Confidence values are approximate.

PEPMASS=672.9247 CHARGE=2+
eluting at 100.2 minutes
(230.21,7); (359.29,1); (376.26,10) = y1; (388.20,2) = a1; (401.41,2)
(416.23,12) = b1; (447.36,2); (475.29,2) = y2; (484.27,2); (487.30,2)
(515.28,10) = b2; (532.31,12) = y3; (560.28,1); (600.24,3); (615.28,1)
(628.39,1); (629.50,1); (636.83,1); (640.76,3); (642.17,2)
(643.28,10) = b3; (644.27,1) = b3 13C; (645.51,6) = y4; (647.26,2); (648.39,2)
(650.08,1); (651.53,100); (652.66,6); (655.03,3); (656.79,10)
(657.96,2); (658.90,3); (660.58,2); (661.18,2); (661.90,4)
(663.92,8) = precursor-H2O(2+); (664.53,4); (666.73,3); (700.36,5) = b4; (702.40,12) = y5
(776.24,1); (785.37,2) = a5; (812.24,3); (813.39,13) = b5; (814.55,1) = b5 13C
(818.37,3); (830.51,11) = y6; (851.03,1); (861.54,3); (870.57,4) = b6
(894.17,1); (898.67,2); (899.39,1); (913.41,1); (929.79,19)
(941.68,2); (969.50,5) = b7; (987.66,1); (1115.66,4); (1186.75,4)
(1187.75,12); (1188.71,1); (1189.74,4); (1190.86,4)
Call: (tmt)-WVQGLGVK(tmt), probability 0.99
Chemical formula: C58[13C]8H107N13[15N]2O14
Calculated mass: 1343.8331 Da
Cleavages seen: 7 of 7
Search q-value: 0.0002
Source protein: Calponin-homology (CH) domain-containing protein (PAPYR_3192, A0ABQ8UUY8)
Protein's organism: Paratrimastix pyriformis

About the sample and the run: Taxonomy: Paratrimastix pyriformis. Conditions of this sample: material: cells; tmt channels: differential centrifugation subcellular fractions (LOPIT). Digestion enzyme: trypsin. Acquired on Orbitrap Fusion with CID. Expect fragment mass errors of up to 0.5 m/z.